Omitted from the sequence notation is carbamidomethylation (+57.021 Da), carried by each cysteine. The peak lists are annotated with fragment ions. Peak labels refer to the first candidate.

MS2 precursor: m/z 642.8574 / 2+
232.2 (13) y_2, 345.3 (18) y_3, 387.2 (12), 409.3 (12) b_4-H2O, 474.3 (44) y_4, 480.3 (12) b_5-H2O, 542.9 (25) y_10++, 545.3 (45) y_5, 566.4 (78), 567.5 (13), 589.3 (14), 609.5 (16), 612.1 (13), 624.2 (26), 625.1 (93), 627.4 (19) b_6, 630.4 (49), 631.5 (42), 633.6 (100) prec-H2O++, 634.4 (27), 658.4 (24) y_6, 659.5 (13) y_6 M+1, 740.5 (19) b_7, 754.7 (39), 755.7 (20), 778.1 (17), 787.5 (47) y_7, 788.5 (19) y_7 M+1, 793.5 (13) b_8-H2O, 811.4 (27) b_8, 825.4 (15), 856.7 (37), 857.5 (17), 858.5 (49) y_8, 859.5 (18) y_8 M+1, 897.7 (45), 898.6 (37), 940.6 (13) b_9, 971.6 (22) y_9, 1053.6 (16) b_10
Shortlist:
  EALLAELAELGR, 99%
Modifications: none; Molecular formula: C56H97N15O19; Mass error: -6.4 ppm; Explained intensity: 48%; Cleavages seen: 9 of 11; Species: Chlamydomonas reinhardtii

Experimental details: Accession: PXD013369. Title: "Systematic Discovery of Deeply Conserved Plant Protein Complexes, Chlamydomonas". Sample origin: Chlamydomonas reinhardtii. Digest: trypsin. Fragment m/z values are accurate only to about 0.5.